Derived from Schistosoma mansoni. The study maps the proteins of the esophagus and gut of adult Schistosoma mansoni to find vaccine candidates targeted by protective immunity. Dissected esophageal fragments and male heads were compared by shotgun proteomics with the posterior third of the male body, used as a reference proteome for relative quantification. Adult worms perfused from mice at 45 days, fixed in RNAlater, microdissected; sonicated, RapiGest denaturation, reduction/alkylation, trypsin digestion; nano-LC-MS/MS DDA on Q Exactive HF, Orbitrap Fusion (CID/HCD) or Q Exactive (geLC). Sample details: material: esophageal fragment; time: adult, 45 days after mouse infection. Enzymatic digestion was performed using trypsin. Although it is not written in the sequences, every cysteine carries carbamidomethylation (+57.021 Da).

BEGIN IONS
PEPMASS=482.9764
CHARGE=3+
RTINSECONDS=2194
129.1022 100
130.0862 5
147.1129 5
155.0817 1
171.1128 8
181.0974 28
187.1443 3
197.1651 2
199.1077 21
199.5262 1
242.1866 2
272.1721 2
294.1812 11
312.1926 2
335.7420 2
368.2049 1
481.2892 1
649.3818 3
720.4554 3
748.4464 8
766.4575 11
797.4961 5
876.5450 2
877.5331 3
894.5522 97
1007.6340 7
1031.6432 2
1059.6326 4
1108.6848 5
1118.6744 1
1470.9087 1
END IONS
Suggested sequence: IKPTIPGGRLPAVK (prob. 90%)
Molecular formula: C67H119N19O16
Intensity explained: 70%
Backbone bonds with an ion: 6 of 13
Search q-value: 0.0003
Order not fixed by the main ion series: I1-K2, G7-V13
Labelled peaks: y1 147.1129, y8 797.4961, y9 894.5522, y10 1007.6340, y11 1108.6848, b2 242.1866, y1-H2O 129.1022, y1-NH3 130.0862, y9-NH3 877.5331, int. PTI-H2O 294.1812, int. PTI 312.1926, int. PGGR 368.2049, int. PGGRL 481.2892